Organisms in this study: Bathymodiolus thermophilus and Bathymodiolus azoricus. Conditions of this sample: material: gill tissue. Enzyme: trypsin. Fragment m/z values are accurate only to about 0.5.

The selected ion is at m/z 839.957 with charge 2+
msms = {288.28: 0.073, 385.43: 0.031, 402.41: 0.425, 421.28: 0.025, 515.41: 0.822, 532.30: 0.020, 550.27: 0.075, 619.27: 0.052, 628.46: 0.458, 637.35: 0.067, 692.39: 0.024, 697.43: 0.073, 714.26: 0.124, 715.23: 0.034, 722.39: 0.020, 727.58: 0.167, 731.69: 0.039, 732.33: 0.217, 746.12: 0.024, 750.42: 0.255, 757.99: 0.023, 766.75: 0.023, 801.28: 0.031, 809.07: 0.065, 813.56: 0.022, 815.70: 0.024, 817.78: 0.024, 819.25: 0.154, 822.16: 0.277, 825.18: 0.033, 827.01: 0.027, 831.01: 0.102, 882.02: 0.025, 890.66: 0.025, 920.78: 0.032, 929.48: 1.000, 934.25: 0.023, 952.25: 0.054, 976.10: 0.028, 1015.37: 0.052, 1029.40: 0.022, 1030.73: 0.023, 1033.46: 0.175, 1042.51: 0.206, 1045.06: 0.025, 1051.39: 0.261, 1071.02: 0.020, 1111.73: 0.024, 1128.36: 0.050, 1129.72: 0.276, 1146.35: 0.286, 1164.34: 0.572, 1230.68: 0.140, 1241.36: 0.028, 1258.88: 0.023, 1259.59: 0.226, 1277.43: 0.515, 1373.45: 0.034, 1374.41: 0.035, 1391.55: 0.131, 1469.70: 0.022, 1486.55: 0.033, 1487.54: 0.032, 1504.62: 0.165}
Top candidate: GIDYTSISDVIINLR, probability 99%
Theoretical neutral mass: 1677.8938 Da
Cleavages seen: 11 of 14
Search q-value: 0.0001
Measured neutral mass: 1677.899 Da
Order not shown by the fragments: G1-D3, S8-D9
Labelled peaks:
y(2)	288.28
y(3)	402.41
y(4)	515.41
y(5)	628.46
y(6)	727.58
y(8)	929.48
y(9)	1042.51
y(10)	1129.72
y(11)	1230.68
y(12)^2+	697.43
b(5)	550.27
b(6)	637.35
b(7)	750.42
b(9)	952.25
b(10)	1051.39
b(11)	1164.34
b(12)	1277.43
b(13)	1391.55
b(14)	1504.62
y(10)-H2O	1111.73
b(5)-H2O	532.30
b(6)-H2O	619.27
b(7)-H2O	732.33
b(8)-H2O	819.25
b(10)-H2O	1033.46
b(12)-H2O	1259.59
a(4)	421.28
a(7)	722.39
precursor-H2O^2+	831.01